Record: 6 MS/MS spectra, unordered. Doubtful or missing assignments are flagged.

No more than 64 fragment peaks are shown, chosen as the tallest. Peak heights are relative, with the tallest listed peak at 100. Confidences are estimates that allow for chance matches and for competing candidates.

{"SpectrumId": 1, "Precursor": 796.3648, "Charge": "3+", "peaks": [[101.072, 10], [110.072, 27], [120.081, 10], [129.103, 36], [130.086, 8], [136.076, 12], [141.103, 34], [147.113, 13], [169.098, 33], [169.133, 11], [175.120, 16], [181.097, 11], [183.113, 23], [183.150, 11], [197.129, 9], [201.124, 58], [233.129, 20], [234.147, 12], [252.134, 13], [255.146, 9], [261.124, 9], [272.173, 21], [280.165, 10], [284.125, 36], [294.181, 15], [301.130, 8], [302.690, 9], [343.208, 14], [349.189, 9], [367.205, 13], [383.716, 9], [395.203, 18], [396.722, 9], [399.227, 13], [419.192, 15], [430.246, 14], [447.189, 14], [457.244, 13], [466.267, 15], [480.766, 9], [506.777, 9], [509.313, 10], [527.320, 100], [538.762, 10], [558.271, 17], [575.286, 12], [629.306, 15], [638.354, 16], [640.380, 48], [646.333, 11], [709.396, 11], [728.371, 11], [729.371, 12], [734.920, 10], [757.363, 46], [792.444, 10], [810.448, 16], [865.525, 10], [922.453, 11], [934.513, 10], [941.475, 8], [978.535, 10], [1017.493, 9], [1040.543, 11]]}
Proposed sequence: TGVHYAQPYLT[Phospho]PATS[Phospho]PLSAPR
Estimated confidence: fairly confident, 95%
Formula: C101H157N27O36P2; Theoretical neutral mass: 2386.0760 Da; Error: -1.4 ppm; Protein's organism: Neurospora crassa
Ions assigned: 175.120 = y1, 272.173 = y2, 343.208 = y3, 430.246 = y4, 640.380 = y6, 538.762 = y10++, 395.203 = b4, 558.271 = b5, 629.306 = b6, 757.363 = b7, 1017.493 = b9, 255.146 = y2-NH3, 709.396 = y7-H3PO4, 810.448 = y8-H3PO4, 978.535 = y10-H3PO4, 419.192 = b8-NH3++, 729.371 = a7, 466.267 = internal PLSAP, 101.072 = immonium Q, 110.072 = immonium H, 136.076 = immonium Y

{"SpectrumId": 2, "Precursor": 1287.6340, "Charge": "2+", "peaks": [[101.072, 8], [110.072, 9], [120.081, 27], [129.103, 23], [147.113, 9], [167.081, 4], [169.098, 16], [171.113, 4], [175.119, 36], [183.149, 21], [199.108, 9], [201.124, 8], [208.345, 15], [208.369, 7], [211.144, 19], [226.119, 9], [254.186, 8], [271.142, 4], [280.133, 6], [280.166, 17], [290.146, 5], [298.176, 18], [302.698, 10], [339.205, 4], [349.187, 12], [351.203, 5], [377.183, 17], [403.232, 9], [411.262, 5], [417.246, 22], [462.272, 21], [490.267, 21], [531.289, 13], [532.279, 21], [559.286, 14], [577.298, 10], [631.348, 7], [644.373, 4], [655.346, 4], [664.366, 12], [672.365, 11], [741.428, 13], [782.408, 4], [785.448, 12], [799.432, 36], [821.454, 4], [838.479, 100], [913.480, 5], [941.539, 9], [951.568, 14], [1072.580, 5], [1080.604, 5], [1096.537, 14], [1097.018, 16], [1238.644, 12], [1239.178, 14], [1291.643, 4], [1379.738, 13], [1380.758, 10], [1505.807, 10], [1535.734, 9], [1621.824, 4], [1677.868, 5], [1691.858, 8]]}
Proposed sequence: KLNSQTIGVMITAS[Phospho]HNPAVDNGVK
Estimated confidence: tentative, 50%
Lower-ranked matches: KLNSQTIGVMIT[Phospho]ASHNPAVDNGVK [tentative, 40%]
Protein's organism: Neurospora crassa
Ions assigned under the best match: 147.113 = y1, 417.246 = y4, 532.279 = y5, 631.348 = y6, 799.432 = y8, 913.480 = y9, 672.365 = b6, 785.448 = b7, 941.539 = b9, 1072.580 = b10, 129.103 = y1-H2O, 782.408 = y8-NH3, 1291.643 = y13-H3PO4, 1535.734 = y15-H3PO4, 1691.858 = y17-H3PO4, 339.205 = b3-NH3, 655.346 = b6-NH3, 1677.868 = b16-H3PO4, 1238.644 = prec-H3PO4++, 271.142 = internal NGV, 101.072 = immonium Q, 110.072 = immonium H
Probably mixed in: EPAPLS[Phospho]LFDGSPTTELPPIQLDR (2+), giving 175.119 = y1, 290.146 = y2, 403.232 = y3, 531.289 = y4, 644.373 = y5, 741.428 = y6, 838.479 = y7, 951.568 = y8, 1080.604 = y9

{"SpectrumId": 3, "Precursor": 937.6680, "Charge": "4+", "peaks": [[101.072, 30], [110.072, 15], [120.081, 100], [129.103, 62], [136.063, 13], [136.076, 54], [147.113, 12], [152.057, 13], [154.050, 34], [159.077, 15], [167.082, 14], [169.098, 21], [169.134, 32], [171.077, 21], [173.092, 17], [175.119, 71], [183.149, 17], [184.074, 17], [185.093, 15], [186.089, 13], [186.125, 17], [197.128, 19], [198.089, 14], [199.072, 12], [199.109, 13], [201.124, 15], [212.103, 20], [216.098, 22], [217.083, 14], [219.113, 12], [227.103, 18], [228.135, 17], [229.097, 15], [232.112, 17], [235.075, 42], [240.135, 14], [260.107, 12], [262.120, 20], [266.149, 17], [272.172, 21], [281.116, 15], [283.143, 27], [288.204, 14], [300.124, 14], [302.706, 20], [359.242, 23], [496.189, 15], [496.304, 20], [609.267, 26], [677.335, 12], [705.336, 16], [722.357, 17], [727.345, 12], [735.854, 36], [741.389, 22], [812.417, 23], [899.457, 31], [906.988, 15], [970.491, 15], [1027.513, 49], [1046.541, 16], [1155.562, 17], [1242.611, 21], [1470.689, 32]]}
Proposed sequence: SM[Oxidation]FNLLC[Carbamidomethyl]VSETAQS[Phospho]PVTGASTPMSQGASANMHALR
Estimated confidence: tentative, 55%
Lower-ranked matches: SM[Oxidation]FNLLC[Carbamidomethyl]VS[Phospho]ETAQSPVTGASTPMSQGASANMHALR [doubtful, 20%]; SM[Oxidation]FNLLC[Carbamidomethyl]VSET[Phospho]AQSPVTGASTPMSQGASANMHALR [doubtful, 5%]
Ions assigned under the best match: 175.119 = y1, 288.204 = y2, 359.242 = y3, 496.304 = y4, 741.389 = y6, 812.417 = y7, 899.457 = y8, 970.491 = y9, 1027.513 = y10, 1155.562 = y11, 1242.611 = y12, 1470.689 = y14, 735.854 = y14++, 235.075 = b2, 496.189 = b4, 609.267 = b5, 722.357 = b6, 727.345 = y14-NH3++, 171.077 = b2-CH4SO, 705.336 = b6-NH3, 159.077 = internal TG, 169.134 = internal PV-CO, 173.092 = internal TA, 186.089 = internal QG, 197.128 = internal PV, 198.089 = internal SQ-H2O, 199.072 = internal SE-H2O, 199.109 = internal TP, 201.124 = internal VT, 216.098 = internal SQ, 217.083 = internal SE, 228.135 = internal NL, 232.112 = internal C[Carbamidomethyl]V-CO, 260.107 = internal C[Carbamidomethyl]V, 262.120 = internal FN, 101.072 = immonium Q, 110.072 = immonium H, 120.081 = immonium F

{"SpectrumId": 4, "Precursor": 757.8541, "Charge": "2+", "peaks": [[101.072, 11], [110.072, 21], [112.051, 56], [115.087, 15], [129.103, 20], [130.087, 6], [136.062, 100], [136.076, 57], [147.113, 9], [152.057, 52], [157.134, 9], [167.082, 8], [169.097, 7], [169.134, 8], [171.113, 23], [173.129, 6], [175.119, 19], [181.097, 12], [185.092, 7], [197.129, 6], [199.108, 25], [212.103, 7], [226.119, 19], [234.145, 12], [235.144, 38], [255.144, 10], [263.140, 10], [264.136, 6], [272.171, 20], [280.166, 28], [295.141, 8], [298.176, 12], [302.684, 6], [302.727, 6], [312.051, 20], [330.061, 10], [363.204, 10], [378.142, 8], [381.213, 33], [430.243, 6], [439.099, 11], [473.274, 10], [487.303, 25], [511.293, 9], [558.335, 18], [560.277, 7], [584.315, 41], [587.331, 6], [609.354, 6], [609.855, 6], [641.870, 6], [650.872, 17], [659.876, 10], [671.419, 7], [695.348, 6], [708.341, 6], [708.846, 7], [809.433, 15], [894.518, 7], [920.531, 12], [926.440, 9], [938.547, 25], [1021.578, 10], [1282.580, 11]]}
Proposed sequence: TPVT[Phospho]PTS[Phospho]IAPSRK
Estimated confidence: tentative, 60%
Lower-ranked matches: TPVT[Phospho]PT[Phospho]SIAPSRK [doubtful, 35%]
Protein's organism: Neurospora crassa
Ions assigned under the best match: 147.113 = y1, 487.303 = y4, 558.335 = y5, 671.419 = y6, 199.108 = b2, 298.176 = b3, 129.103 = y1-H2O, 130.087 = y1-NH3, 938.547 = y9-H3PO4, 560.277 = y10-H3PO4++, 181.097 = b2-H2O, 280.166 = b3-H2O, 381.213 = b4-H3PO4, 171.113 = a2, 378.142 = internal PVT[Phospho]

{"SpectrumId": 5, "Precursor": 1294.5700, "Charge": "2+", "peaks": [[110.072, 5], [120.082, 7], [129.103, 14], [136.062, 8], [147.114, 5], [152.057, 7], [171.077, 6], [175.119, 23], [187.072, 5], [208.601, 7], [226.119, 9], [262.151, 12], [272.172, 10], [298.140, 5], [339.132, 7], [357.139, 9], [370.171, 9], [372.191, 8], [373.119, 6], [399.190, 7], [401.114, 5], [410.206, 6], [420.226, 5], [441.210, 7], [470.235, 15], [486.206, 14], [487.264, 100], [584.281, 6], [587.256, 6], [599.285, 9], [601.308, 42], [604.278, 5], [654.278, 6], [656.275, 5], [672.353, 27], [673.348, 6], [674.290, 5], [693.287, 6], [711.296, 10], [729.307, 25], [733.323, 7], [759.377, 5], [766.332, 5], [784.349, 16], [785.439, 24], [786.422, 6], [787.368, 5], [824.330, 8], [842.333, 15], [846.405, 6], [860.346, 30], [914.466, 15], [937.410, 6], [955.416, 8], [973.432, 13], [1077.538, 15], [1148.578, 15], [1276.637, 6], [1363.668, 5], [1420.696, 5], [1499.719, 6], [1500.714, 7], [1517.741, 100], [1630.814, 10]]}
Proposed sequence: ADSTLS[Phospho]DGMLPGSQAYELANPQSR
Estimated confidence: tentative, 45%
Lower-ranked matches: ADST[Phospho]LSDGMLPGSQAYELANPQSR [doubtful, 30%]; ADS[Phospho]TLSDGMLPGSQAYELANPQSR [doubtful, 25%]
Protein's organism: Neurospora crassa
Ions assigned under the best match: 175.119 = y1, 262.151 = y2, 487.264 = y4, 601.308 = y5, 672.353 = y6, 785.439 = y7, 914.466 = y8, 1077.538 = y9, 1148.578 = y10, 1276.637 = y11, 1363.668 = y12, 1420.696 = y13, 1517.741 = y14, 759.377 = y14++, 1630.814 = y15, 187.072 = b2, 470.235 = y4-NH3, 584.281 = y5-NH3, 1499.719 = y14-H2O, 1500.714 = y14-NH3, 357.139 = b4-H2O, 729.307 = b8-H3PO4, 860.346 = b9-H3PO4, 973.432 = b10-H3PO4, 226.119 = internal PQ, 370.171 = internal PGSQ, 441.210 = internal PGSQA, 604.278 = internal PGSQAY

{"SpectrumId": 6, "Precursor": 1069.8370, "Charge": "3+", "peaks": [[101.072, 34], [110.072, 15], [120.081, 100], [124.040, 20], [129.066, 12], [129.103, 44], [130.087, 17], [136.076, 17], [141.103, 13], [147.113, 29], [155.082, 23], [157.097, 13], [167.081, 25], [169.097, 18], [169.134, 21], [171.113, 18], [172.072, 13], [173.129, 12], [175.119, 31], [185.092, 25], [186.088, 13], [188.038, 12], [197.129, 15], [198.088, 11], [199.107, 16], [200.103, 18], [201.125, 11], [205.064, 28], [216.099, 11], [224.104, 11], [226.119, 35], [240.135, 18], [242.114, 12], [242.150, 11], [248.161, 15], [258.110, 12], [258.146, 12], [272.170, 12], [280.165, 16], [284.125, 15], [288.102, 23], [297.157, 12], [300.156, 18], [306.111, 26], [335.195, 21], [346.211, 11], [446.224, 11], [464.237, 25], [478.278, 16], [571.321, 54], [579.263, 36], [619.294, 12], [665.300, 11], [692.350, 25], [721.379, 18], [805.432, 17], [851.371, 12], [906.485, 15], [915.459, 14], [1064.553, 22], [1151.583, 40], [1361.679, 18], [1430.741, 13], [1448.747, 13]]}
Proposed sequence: GM[Oxidation]TYTIDALLGQNS[Phospho]PTPSISGTTLLDESTK
Estimated confidence: tentative, 55%
Lower-ranked matches: GM[Oxidation]TYTIDALLGQNSPT[Phospho]PSISGTTLLDESTK [doubtful, 25%]
Ions assigned under the best match: 147.113 = y1, 248.161 = y2, 335.195 = y3, 464.237 = y4, 579.263 = y5, 692.350 = y6, 805.432 = y7, 906.485 = y8, 1064.553 = y10, 1151.583 = y11, 1448.747 = y14, 205.064 = b2, 306.111 = b3, 129.103 = y1-H2O, 130.087 = y1-NH3, 446.224 = y4-H2O, 224.104 = y4-NH3++, 1430.741 = y14-H2O, 915.459 = y18-H3PO4++, 1361.679 = y26-NH3++, 242.114 = b3-CH4SO, 288.102 = b3-H2O, 665.300 = b6-H2O, 851.371 = b8-H2O, 240.135 = internal ISG-H2O, 258.146 = internal ISG, 300.156 = internal IDA, 101.072 = immonium Q, 136.076 = immonium Y

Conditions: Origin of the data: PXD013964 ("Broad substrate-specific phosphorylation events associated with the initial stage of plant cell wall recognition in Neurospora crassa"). The sample was taken from Neurospora crassa. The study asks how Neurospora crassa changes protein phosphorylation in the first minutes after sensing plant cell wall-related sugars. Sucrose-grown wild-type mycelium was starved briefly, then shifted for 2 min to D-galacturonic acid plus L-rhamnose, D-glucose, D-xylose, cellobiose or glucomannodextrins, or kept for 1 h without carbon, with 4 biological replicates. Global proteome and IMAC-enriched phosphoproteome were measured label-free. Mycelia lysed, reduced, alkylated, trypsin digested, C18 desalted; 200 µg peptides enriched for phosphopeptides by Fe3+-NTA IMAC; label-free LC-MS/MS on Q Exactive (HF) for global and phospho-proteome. Protease used: trypsin.